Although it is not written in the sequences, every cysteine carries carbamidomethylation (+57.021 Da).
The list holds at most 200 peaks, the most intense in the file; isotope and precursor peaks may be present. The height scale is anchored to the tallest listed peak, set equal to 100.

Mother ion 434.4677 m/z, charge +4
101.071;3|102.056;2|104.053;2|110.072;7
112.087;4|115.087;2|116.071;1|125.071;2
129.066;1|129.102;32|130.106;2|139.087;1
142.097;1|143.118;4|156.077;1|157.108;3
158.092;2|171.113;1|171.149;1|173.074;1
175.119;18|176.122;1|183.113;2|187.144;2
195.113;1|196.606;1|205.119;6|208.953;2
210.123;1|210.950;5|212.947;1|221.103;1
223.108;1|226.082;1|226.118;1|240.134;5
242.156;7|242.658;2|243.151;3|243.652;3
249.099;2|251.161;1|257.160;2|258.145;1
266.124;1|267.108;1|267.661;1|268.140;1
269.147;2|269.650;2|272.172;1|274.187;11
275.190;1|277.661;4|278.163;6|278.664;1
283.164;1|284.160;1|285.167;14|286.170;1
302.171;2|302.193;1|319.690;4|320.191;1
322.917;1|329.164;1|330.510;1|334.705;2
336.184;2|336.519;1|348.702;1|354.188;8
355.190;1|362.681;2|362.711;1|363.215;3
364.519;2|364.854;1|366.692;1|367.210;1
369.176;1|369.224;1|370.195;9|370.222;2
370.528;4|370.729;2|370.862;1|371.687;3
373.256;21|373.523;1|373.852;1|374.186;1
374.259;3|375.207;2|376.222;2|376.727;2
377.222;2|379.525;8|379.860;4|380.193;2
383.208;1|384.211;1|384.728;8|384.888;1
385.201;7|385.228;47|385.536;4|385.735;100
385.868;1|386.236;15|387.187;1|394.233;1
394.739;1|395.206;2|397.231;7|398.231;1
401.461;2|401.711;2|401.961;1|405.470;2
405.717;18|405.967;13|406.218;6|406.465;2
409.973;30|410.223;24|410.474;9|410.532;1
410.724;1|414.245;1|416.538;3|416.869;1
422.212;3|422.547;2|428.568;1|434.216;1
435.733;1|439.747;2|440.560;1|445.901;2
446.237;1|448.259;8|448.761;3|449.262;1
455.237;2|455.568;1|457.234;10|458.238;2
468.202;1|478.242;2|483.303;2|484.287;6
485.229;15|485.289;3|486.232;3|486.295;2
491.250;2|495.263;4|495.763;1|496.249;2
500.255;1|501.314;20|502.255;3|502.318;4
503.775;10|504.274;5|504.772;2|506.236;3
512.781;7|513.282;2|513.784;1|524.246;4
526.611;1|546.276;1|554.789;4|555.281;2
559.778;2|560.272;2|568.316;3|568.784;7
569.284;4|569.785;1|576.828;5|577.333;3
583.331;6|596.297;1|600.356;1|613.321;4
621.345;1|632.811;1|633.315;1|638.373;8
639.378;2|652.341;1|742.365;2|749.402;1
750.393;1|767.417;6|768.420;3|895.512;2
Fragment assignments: 175.119 y1; 274.187 y2; 373.256 y3; 501.314 y4; 251.161 y4²⁺; 638.373 y5; 319.690 y5²⁺; 767.417 y6; 384.211 y6²⁺; 895.512 y7; 448.259 y7²⁺; 512.781 y8²⁺; 576.828 y9²⁺; 384.888 y9³⁺; 428.568 y10³⁺; 285.167 b2; 157.108 y1-H2O; 158.092 y1-NH3; 257.160 y2-NH3; 483.303 y4-H2O; 484.287 y4-NH3; 621.345 y5-NH3; 749.402 y6-H2O; 750.393 y6-NH3; 375.207 y6-H2O²⁺; 439.747 y7-NH3²⁺; 503.775 y8-H2O²⁺; 568.316 y9-NH3²⁺; 268.140 b2-NH3; 354.188 b3-H3PO4; 485.229 b4-H3PO4; 613.321 b5-H3PO4; 742.365 b6-H3PO4; 371.687 b6-H3PO4²⁺; 500.255 b8-H3PO4²⁺; 568.784 b9-H3PO4²⁺; 632.811 b10-H3PO4²⁺; 409.973 precursor-H3PO4⁴⁺; 369.176 internal-EKE-H2O; 386.236 internal-KEK; 387.187 internal-EKE; 395.206 internal-KEH; 524.246 internal-EKEH; 101.071 imm. Q; 102.056 imm. E; 104.053 imm. M; 110.072 imm. H; 112.087 imm. R-NH3; 176.122 y1 isotope; 275.190 y2 isotope; 286.170 b2 isotope; 320.191 y5²⁺ isotope; 355.190 b3-H3PO4 isotope; 410.223 precursor-H3PO4⁴⁺ isotope; 410.474 precursor-H3PO4⁴⁺ 2nd isotope; 410.724 precursor-H3PO4⁴⁺ 3rd isotope; 448.761 y7²⁺ isotope; 449.262 y7²⁺ 2nd isotope; 485.289 y4-NH3 isotope; 486.232 b4-H3PO4 isotope; 486.295 y4-NH3 2nd isotope; 502.318 y4 isotope; 504.274 y8-H2O²⁺ isotope; 504.772 y8-H2O²⁺ 2nd isotope; 513.282 y8²⁺ isotope; 513.784 y8²⁺ 2nd isotope; 569.284 b9-H3PO4²⁺ isotope; 569.785 b9-H3PO4²⁺ 2nd isotope; 577.333 y9²⁺ isotope; 633.315 b10-H3PO4²⁺ isotope; 639.378 y5 isotope; 768.420 y6 isotope
Candidate: RQS(ph)MKEKEHQVVR, probability 99%
Modifications: phosphorylation on S3
Chemical formula: C68H120N25O24PS
Matched intensity: 42%
Bonds covered: 11 of 12
Organism: Homo sapiens
Precursor neutral mass: 1733.842 Da

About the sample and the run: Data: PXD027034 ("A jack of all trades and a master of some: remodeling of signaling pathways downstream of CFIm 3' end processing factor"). The sample originates from Homo sapiens. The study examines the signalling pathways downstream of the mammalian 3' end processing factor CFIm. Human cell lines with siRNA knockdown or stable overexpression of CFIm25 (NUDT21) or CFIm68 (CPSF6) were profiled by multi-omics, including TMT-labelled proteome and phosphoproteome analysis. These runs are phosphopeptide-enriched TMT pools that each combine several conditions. Conditions of this sample: material: cultured cells (cell line). Which instrument? Q Exactive HF.